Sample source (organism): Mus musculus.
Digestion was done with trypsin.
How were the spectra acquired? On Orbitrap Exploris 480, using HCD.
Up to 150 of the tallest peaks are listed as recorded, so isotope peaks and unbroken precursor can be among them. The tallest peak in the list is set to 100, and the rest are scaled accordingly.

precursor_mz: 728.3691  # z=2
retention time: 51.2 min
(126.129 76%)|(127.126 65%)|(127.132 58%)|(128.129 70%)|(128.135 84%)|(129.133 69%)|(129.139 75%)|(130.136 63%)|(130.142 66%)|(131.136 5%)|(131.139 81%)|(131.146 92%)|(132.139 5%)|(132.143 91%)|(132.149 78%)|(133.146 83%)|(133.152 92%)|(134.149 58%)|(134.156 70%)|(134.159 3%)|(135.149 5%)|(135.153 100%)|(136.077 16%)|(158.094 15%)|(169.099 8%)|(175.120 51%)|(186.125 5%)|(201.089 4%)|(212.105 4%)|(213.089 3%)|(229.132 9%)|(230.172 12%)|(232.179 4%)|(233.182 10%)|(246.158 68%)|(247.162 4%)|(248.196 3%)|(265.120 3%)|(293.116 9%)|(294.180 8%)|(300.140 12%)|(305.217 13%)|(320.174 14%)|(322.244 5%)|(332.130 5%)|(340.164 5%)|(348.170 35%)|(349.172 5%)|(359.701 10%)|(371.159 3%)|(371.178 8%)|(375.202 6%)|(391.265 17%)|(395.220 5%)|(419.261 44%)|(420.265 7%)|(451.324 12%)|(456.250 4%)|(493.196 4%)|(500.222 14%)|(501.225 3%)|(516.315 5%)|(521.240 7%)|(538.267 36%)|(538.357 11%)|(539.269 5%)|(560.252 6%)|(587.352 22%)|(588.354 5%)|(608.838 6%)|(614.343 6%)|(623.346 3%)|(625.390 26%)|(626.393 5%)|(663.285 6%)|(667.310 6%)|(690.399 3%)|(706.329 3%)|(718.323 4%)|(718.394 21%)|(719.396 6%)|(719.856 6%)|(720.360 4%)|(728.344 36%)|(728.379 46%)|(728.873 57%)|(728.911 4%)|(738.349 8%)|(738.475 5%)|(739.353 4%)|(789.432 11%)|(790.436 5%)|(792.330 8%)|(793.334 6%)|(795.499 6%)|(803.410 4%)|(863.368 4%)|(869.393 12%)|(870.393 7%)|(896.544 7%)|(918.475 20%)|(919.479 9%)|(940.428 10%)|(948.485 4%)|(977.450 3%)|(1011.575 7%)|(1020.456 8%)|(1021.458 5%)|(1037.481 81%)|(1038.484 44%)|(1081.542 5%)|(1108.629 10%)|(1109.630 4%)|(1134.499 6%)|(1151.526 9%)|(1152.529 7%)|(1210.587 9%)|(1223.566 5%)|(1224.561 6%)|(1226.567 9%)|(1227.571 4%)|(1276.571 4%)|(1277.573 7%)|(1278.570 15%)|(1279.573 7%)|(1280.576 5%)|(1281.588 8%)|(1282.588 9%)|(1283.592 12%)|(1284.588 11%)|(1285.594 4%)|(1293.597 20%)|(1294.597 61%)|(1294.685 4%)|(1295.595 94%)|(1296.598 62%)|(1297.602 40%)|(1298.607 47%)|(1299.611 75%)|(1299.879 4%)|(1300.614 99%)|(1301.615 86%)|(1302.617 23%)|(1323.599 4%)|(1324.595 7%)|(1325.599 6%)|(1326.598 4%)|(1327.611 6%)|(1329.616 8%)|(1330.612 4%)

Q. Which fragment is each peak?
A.
| m/z | ion |
|---|---|
| 175.120 | y1 +R |
| 246.158 | y2 +A |
| 375.202 | y3 +E |
| 538.267 | y4 +Y |
| 667.310 | y5 +E |
| 738.349 | y6 +A |
| 869.393 | y7 +M |
| 940.428 | y8 +A |
| 1037.481 | y9 +P |
| 419.261 | b1 +[+304.2071]-N |
| 516.315 | b2 +P |
| 587.352 | b3 +A |
| 718.394 | b4 +M |
| 789.432 | b5 +A |
| 918.475 | b6 +E |
| 1081.542 | b7 +Y |
| 1210.587 | b8 +E |
| 158.094 | y1-17 |
| 229.132 | y2-17 |
| 521.240 | y4-17 |
| 1020.456 | y9-17 |
| 391.265 | a1 |
| 690.399 | a4 |
| 719.856 | p-17^2 |
| 300.140 | internal-PAM |
| 332.130 | internal-MAE |
| 371.178 | internal-PAMA |
| 493.196 | internal-AEYE |
| 500.222 | internal-PAMAE |
| 663.285 | internal-PAMAEY |
| 136.077 | immonium Y |
| 305.217 | whole tag |
| 126.129 | reporter ion |
| 127.126 | reporter ion |
| 127.132 | reporter ion |
| 128.129 | reporter ion |
| 128.135 | reporter ion |
| 129.133 | reporter ion |
| 129.139 | reporter ion |
| 130.136 | reporter ion |
| 130.142 | reporter ion |
| 131.136 | reporter ion |
| 131.139 | reporter ion |
| 131.146 | reporter ion |
| 132.139 | reporter ion |
| 132.143 | reporter ion |
| 132.149 | reporter ion |
| 133.146 | reporter ion |
| 133.152 | reporter ion |
| 134.149 | reporter ion |
| 134.156 | reporter ion |
| 134.159 | reporter ion |
| 135.149 | reporter ion |
| 135.153 | reporter ion |
| 247.162 | y2+i |
| 420.265 | b1+i |
| 501.225 | internal-PAMAE+i |
| 539.269 | y4+i |
| 588.354 | b3+i |
| 719.396 | b4+i |
| 720.360 | p-17^2+i |
| 739.353 | y6+i |
| 790.436 | b5+i |
| 870.393 | y7+i |
| 919.479 | b6+i |
| 1021.458 | y9-17+i |
| 1038.484 | y9+i |

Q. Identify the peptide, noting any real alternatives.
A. [+304.2071]-NPAMAEYEAR (prob. 99%)